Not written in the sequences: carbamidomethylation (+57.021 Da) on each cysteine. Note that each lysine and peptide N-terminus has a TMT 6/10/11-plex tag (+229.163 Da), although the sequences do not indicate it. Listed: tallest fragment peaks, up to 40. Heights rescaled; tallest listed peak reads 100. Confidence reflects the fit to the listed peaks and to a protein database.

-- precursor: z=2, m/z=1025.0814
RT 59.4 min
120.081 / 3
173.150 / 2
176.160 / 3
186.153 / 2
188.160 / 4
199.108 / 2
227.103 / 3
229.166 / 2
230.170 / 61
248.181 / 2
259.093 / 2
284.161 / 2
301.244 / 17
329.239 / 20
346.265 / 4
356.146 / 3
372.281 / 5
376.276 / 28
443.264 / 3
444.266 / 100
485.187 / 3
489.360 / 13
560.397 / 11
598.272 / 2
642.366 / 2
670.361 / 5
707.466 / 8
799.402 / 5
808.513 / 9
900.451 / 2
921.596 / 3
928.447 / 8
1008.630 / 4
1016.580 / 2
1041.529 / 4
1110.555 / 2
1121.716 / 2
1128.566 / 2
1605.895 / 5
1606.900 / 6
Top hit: VDPEEELSLTFALK (prob. 0.99)
Molecular formula: C88[13C]8H155N17[15N]2O29 | Theoretical neutral mass: 2048.1447 Da | Precursor mass error: +1.7 ppm | Bond coverage: 12 of 13 | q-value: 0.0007 | From protein: Tripeptidyl-peptidase 1 (Tpp1, O89023) | Location: 41-54 | Stretches of unproven order: P3-E4
Interpreted peaks:
120.081 / 3 [imm(F)]
173.150 / 2 [unassigned]
176.160 / 3 [unassigned]
186.153 / 2 [unassigned]
188.160 / 4 [unassigned]
199.108 / 2 [internal-PE-CO]
227.103 / 3 [internal-PE]
229.166 / 2 [unassigned]
230.170 / 61 [tag ion]
248.181 / 2 [unassigned]
259.093 / 2 [internal-EE]
284.161 / 2 [unassigned]
301.244 / 17 [a1]
329.239 / 20 [b1]
346.265 / 4 [unassigned]
356.146 / 3 [internal-PEE]
372.281 / 5 [unassigned]
376.276 / 28 [y1]
443.264 / 3 [unassigned]
444.266 / 100 [b2]
485.187 / 3 [internal-PEEE]
489.360 / 13 [y2]
560.397 / 11 [y3]
598.272 / 2 [internal-PEEEL]
642.366 / 2 [a4]
670.361 / 5 [b4]
707.466 / 8 [y4]
799.402 / 5 [b5]
808.513 / 9 [y5]
900.451 / 2 [a6]
921.596 / 3 [y6]
928.447 / 8 [b6]
1008.630 / 4 [y7]
1016.580 / 2 [unassigned]
1041.529 / 4 [b7]
1110.555 / 2 [b8-H2O]
1121.716 / 2 [y8]
1128.566 / 2 [b8]
1605.895 / 5 [y12]
1606.900 / 6 [y12+i]

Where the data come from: Sample from Mus musculus. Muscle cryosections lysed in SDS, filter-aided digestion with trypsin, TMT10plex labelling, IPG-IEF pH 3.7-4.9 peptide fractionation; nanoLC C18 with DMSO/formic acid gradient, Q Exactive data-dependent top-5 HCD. Sample details: strain: C57BL/6 background; material: tibialis anterior muscle; health: mixed: healthy and Duchenne muscular dystrophy models; multiplexed genotypes: wild type, mdx, mdx52 (3 mice each); fraction: IEF fraction 17. Digestion of the proteins employed trypsin. The fragmentation method was HCD, and the measurements were made on Q Exactive.